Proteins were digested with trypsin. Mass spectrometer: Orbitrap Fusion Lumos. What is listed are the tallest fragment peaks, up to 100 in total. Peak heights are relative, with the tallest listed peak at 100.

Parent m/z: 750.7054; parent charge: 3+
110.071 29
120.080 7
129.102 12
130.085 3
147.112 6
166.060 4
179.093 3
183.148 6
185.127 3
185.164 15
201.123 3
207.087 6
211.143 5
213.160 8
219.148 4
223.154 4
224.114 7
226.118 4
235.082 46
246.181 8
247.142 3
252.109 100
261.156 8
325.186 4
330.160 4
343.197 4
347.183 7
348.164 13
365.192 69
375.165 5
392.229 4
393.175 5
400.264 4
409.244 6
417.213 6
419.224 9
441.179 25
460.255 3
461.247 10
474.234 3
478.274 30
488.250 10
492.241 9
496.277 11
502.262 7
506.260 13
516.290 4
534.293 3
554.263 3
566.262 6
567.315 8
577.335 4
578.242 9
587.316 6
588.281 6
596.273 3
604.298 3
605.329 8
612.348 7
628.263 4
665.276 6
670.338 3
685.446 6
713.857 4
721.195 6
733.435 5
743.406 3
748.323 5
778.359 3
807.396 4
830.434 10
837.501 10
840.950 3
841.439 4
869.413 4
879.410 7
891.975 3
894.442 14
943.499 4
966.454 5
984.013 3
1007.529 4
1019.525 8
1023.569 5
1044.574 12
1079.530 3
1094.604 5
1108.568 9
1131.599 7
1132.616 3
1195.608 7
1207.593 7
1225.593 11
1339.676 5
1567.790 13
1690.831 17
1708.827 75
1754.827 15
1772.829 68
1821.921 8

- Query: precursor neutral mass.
  With 1.00728 as the proton mass, (m/z − 1.00728) × 3 = 2249.094 Da.

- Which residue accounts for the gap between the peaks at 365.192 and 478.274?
  The gap comes to 113.082. The residue that fits is leucine or isoleucine (L/I), residue mass 113.084.

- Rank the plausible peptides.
  NHILPPMDHSTISLQM[+15.9949]GTNK
Certainty: very strong, 99%

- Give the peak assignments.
  110.07: immonium H, 129.10: y1-H2O, 130.09: y1-NH3, 147.11: y1, 183.15: int(LP-CO), 201.12: int(IS), 211.14: int(LP), 224.11: a2, 235.08: b2-NH3, 252.11: b2, 261.16: y2, 347.18: b3-H2O, 348.16: b3-NH3, 365.19: b3, 419.22: y4, 441.18: int(PPMD), 461.25: b4-NH3, 478.27: b4, 502.26: y5-CH4SO, 566.26: y5, 578.24: int(PPMDH), 670.34: b12-NH3++, 713.86: b13-NH3++, 743.41: y7-CH4SO, 807.40: y7, 830.43: y8-CH4SO, 894.44: y8, 1007.53: y9, 1044.57: y10-CH4SO, 1108.57: y10, 1131.60: y11-CH4SO, 1195.61: y11, 1225.59: b11-H2O, 1708.83: y16-CH4SO, 1754.83: y16-H2O, 1772.83: y16, 1821.92: y17-CH4SO

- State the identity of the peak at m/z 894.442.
  m/z 894.442 is assigned as y8, that is, the last 8 residues (SLQMGTNK), charge 1+.

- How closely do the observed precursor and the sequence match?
  That is an error of +0.5 ppm, since the calculated m/z is 750.7050.

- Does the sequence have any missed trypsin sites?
  No missed cleavages.

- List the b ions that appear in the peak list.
  b2, b3 and b4.